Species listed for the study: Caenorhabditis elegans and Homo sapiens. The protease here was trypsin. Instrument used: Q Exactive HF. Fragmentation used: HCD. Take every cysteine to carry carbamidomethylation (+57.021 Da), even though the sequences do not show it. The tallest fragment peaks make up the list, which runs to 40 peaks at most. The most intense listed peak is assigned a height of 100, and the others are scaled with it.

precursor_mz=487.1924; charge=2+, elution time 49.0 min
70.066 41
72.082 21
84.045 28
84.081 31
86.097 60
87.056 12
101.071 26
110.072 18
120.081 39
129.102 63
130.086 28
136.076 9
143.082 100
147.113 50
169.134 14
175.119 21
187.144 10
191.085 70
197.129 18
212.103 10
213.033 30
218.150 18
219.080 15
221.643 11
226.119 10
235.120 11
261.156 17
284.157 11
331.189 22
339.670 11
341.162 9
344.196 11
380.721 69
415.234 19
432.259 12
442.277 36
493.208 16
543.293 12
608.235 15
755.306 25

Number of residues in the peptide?
The peptide is 8 residues long.

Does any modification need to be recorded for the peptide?
Yes. Reportable: deamidation on N7.

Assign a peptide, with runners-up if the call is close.
  SMFDACN[Deamidated]K (probable, 85%)

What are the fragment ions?
84.08 is immonium K-NH3; 120.08 is immonium F; 129.10 is y(1)-H2O; 130.09 is y(1)-NH3; 147.11 is y(1); 191.09 is a(2); 219.08 is b(2); 493.21 is y(4); 608.24 is y(5); 755.31 is y(6)

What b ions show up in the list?
b2.

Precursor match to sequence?
The calculated value is m/z 487.1913, and the resulting error is +2.2 ppm.

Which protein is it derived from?
ATP synthase F(0) complex subunit B1, mitochondrial (asb-1, Q20053, Caenorhabditis elegans), residues 60 to 67.

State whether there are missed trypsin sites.
Count: 0.